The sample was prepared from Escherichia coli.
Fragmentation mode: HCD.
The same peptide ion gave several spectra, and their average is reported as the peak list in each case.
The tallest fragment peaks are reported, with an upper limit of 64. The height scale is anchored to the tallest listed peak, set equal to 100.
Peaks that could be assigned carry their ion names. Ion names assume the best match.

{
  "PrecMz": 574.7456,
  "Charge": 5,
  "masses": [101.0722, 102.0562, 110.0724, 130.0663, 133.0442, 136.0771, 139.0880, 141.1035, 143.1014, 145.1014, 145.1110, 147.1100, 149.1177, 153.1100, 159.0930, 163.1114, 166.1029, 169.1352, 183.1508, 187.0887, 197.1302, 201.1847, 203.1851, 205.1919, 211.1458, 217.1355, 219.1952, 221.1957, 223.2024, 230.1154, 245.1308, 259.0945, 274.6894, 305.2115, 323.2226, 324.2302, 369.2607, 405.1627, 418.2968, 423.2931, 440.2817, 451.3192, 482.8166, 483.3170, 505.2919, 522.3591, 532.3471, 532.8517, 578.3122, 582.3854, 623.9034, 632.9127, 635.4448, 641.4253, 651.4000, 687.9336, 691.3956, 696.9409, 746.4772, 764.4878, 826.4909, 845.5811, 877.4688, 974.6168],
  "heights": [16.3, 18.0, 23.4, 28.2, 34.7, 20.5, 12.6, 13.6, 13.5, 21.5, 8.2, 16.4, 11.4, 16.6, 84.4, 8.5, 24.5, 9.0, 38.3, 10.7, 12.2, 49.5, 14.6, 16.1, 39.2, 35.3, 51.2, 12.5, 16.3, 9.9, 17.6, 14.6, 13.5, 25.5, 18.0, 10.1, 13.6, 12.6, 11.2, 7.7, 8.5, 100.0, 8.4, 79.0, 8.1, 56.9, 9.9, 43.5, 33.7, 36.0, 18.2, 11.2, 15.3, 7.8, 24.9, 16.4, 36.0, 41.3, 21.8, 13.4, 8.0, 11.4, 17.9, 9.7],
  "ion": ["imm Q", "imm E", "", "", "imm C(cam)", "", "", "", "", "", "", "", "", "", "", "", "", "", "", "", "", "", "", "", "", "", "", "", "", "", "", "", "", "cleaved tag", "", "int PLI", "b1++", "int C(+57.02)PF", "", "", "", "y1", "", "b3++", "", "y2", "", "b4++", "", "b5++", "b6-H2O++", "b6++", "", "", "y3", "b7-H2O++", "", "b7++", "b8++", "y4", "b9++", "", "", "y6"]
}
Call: (+304.21)-K(+304.21)LDVVTQVC(+57.02)PFPLIEAK(+304.21) (confidence 0.99)
Modifications: an iTRAQ 8-plex tag on the N-terminus, an iTRAQ 8-plex tag on K1, carbamidomethylation on C9 and an iTRAQ 8-plex tag on K17 | Monoisotopic mass: 2868.6915 Da | Explained intensity: 42% | From protein: Putative sulfur carrier protein TsuB (tsuB, P33014) | Position in protein: 5-21 | Organism: Escherichia coli | Order not shown by the fragments: L2-D3, P10-F11, P12-L13